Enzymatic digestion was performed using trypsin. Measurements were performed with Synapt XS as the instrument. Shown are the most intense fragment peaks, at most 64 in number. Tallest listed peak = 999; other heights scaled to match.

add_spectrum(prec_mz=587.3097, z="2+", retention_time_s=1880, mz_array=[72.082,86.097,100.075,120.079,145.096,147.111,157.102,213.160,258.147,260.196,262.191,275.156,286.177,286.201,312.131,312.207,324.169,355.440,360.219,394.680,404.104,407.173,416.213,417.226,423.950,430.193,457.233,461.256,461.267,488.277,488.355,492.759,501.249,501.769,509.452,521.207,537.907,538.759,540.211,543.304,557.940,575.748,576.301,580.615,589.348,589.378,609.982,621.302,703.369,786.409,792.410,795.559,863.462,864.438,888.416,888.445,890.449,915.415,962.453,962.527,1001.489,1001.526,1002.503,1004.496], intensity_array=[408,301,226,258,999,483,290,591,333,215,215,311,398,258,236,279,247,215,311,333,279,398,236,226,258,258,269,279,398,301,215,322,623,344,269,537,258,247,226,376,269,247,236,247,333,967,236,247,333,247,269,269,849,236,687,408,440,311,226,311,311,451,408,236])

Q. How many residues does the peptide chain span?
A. It has 10 residues.

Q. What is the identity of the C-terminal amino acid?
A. The residue is lysine (K).

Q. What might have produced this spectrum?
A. TALGQQNWQK
Confidence: high

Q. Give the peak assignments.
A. immonium L/I = 86.097, a2 = 145.096, y1 = 147.111, y2-NH3 = 258.147, b3 = 286.177, y6++ = 416.213, y3 = 461.256, y8-NH3++ = 492.759, y5 = 703.369, y7 = 888.445, y8 = 1001.526

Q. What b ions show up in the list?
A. b3.

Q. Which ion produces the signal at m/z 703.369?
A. m/z 703.369 corresponds to y5, i.e. the last 5 residues (QNWQK), charge 1+.